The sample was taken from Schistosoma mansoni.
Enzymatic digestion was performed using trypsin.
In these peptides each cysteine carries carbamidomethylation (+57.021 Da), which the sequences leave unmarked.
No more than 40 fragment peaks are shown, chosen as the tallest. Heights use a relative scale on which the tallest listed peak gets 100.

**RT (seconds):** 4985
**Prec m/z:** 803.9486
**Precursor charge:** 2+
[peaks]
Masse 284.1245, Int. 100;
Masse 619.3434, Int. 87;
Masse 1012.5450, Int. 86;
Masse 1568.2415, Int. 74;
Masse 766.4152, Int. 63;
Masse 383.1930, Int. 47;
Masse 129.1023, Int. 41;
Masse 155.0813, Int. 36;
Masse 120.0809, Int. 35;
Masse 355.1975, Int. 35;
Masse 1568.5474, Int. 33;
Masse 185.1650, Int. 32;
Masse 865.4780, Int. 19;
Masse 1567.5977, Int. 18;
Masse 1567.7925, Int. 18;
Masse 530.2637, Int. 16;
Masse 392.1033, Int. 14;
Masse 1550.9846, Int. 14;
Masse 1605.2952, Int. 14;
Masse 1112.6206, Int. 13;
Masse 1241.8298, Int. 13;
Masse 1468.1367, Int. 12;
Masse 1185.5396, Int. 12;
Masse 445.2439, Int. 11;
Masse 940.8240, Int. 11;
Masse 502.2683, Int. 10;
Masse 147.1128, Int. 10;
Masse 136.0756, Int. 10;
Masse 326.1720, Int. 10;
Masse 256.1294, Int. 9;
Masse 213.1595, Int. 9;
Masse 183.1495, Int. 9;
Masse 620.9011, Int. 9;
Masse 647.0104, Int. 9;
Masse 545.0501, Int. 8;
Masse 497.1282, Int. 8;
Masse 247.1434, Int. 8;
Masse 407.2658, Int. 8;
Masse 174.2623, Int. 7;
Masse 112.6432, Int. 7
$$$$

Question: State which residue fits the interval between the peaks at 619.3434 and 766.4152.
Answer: Delta = 147.0718; match: phenylalanine (F) (residue mass 147.0684).

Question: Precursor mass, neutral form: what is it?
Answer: 1605.883 Da, calculated as (m/z − 1.00728) × 2.

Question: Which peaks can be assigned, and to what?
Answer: 147.1128 (y1); 407.2658 (y3); 619.3434 (y5); 766.4152 (y6); 865.4780 (y7); 1012.5450 (y8); 213.1595 (b2); 129.1023 (y1-H2O); 185.1650 (a2); 284.1245 (internal-PGE); 326.1720 (internal-PDL); 383.1930 (internal-VPGE); 530.2637 (internal-PGEVF); 120.0809 (F immonium)

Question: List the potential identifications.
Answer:
1. LVPGEVFVFPDLFK [near certain, 99%]